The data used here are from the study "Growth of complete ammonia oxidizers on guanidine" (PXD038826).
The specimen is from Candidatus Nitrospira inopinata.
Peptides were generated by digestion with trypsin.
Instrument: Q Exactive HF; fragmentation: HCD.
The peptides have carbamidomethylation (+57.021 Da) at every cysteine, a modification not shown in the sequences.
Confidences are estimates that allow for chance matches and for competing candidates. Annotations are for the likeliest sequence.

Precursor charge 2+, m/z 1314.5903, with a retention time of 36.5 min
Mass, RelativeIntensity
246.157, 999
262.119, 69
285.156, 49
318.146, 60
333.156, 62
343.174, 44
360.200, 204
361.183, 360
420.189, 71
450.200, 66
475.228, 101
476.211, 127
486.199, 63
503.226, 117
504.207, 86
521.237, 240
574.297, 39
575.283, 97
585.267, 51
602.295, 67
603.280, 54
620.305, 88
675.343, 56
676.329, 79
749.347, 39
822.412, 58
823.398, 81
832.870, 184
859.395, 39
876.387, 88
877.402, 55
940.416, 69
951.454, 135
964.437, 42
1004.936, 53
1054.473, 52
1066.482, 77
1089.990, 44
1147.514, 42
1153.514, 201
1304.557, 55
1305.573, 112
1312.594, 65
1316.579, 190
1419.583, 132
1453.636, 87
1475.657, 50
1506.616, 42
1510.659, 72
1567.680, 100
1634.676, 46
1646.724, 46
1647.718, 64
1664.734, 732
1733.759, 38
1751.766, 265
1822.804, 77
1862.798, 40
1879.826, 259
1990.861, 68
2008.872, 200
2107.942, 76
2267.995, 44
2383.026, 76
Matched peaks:
y2	246.16
y3	361.18
y4	476.21
y5	575.28
y6	676.33
y7	823.40
y9	1066.48
y10	1153.51
y11	1316.58
y12	1453.64
y13	1510.66
y14	1567.68
y15	1664.73
y15++	832.87
y16	1751.77
y16++	876.39
y17	1822.80
y18	1879.83
y18++	940.42
y19	2008.87
y19++	1004.94
y20	2107.94
y20++	1054.47
y21++	1089.99
b4	450.20
b5	521.24
b6	620.31
b7	749.35
b9	877.40
b10	964.44
b14	1312.59
b15	1475.66
b22	2268.00
b23	2383.03
y3-H2O	343.17
y15-H2O	1646.72
y15-NH3	1647.72
y16-H2O	1733.76
y18-NH3	1862.80
y19-H2O	1990.86
b3-H2O	318.15
b5-H2O	503.23
b5-NH3	504.21
b6-H2O	602.30
b6-NH3	603.28
b9-H2O	859.40
prec-H2O++	1305.57
internal FN	262.12
internal NAV	285.16
internal FNA	333.16
internal SFNA	420.19
Matches: {"TSFNAVEGASPGGHYSNEFTVDN(deam)AR": 0.70, "TSFNAVEGASPGGHYSN(deam)EFTVDNAR": 0.30}
Too few site-determining ions to place the modification firmly.
Organism: Candidatus Nitrospira